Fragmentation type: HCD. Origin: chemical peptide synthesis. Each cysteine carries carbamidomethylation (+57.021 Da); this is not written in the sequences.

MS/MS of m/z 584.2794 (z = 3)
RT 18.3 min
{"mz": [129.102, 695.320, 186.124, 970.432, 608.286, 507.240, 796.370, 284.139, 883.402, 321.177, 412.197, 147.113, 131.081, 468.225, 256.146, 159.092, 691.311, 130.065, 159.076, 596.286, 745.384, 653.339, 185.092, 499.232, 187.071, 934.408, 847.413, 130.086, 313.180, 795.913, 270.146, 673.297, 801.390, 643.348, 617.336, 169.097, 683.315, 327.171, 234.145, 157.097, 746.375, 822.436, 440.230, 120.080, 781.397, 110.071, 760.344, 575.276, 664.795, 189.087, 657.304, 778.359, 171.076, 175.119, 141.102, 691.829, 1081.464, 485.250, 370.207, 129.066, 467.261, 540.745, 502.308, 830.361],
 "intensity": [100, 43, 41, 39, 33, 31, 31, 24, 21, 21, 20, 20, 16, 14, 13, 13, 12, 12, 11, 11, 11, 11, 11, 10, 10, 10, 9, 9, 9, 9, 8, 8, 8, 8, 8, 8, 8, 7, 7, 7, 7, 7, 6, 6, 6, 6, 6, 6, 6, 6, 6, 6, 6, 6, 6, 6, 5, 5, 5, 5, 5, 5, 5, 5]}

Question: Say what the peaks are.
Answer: 147.113 = y1 | 234.145 = y2 | 321.177 = y3 | 507.240 = y5 | 608.286 = y6 | 695.320 = y7 | 796.370 = y8 | 883.402 = y9 | 970.432 = y10 | 691.311 = y13(2+) | 847.413 = y16(2+) | 186.124 = b2 | 370.207 = b4 | 467.261 = b5 | 653.339 = b6 | 327.171 = b6(2+) | 781.397 = b7 | 129.102 = y1-H2O | 130.086 = y1-NH3 | 778.359 = y8-H2O | 1081.464 = y11-NH3 | 540.745 = y11-H2O(2+) | 169.097 = b2-NH3 | 131.081 = int. TG-CO | 157.097 = int. PS-CO | 159.076 = int. TG | 171.076 = int. ST-H2O | 185.092 = int. PS | 187.071 = int. GE | 189.087 = int. ST | 256.146 = int. PW-CO | 284.139 = int. PW | 412.197 = int. PWQ | 468.225 = int. PSPW | 499.232 = int. SPWQ | 596.286 = int. PSPWQ | 683.315 = int. PSPWQS | 159.092 = Imm-W

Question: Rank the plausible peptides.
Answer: GKPSPWQSSTSTGESSK [99%]

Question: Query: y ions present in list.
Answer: y1, y2, y3, y5, y6, y7, y8, y9, y10, y13 and y16.